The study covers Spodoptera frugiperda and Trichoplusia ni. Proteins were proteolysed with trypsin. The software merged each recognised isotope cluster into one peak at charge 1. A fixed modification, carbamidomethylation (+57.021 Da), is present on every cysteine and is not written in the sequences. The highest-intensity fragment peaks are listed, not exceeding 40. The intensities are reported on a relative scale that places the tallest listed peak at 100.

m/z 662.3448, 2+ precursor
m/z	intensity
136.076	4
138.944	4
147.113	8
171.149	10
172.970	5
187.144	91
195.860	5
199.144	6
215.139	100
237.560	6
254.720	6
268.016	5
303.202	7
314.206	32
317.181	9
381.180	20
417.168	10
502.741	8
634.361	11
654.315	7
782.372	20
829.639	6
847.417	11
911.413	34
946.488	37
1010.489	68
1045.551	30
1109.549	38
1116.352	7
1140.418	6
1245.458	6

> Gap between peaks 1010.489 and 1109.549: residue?
The difference is 99.060, which corresponds to valine (V), residue mass 99.068.

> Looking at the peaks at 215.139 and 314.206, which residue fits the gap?
The two peaks differ by 99.067; this matches valine (V), residue mass 99.068.

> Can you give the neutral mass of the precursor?
It is 1322.675 Da, since (m/z − 1.00728) × 2 gives that value.

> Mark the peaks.
215.139: b2+, 187.144: a2+, 1010.489: y9+, 1109.549: y10+, 946.488: y9-CH4SO+, 911.413: y8+, 314.206: b3+, 1045.551: y10-CH4SO+, 782.372: y7+, 381.180: y3+, 847.417: y8-CH4SO+, 171.149: VV-CO internal, 317.181: y3-CH4SO+, 147.113: y1+, 199.144: VV internal

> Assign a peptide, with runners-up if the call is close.
TLVVENSSISM[Oxidation]K
Confidence: 99%
Other candidates: n/a